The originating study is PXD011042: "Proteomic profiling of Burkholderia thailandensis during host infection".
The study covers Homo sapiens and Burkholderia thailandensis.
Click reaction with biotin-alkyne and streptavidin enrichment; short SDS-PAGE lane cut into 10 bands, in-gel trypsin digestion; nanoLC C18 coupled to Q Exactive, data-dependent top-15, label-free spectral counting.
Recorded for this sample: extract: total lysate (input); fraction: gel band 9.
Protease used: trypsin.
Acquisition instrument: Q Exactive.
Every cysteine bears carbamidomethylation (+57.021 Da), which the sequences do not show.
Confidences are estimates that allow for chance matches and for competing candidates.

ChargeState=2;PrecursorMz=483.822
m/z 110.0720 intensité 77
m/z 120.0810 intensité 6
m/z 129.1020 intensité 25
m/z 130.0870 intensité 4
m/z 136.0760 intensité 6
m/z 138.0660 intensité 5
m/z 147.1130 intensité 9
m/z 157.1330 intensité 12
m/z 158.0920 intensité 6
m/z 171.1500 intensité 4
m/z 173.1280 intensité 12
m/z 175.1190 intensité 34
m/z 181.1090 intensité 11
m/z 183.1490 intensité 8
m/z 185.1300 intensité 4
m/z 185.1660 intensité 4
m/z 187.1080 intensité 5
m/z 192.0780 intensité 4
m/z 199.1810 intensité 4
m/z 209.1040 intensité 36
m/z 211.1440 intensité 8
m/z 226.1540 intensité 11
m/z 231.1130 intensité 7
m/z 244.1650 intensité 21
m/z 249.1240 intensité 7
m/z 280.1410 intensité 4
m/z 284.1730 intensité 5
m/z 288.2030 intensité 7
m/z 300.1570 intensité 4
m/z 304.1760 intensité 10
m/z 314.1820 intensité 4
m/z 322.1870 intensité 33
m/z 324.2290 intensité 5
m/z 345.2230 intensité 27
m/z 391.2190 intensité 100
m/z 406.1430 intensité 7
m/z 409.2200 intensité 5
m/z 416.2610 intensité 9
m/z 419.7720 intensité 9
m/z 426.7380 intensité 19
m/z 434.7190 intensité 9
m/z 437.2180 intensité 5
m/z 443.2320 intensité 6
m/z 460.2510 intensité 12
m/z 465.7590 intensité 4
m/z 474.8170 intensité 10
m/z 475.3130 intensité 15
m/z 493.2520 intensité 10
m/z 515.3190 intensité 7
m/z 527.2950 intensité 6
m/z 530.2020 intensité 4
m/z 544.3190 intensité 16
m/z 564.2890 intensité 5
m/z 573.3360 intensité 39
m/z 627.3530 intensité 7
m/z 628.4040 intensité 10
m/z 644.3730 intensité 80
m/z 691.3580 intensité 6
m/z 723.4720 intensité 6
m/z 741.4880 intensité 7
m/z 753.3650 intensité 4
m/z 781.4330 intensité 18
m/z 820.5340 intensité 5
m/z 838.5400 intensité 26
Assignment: KPLIVATPK (confidence 99%)
Mods: none
Molecular formula: C46H83N11O11
Matched intensity: 18%
Bond coverage: 6 of 8
Taxon: Burkholderia thailandensis
Peak annotations: 838.54 = y8 | 129.10 = y1-H2O | 244.17 = y2 | 475.31 = precursor-NH3++ | 226.15 = b2 | 628.40 = y6 | 474.82 = precursor-H2O++ | 419.77 = y8++ | 147.11 = y1 | 515.32 = y5 | 741.49 = y7 | 723.47 = b7 | 820.53 = b8 | 130.09 = y1-NH3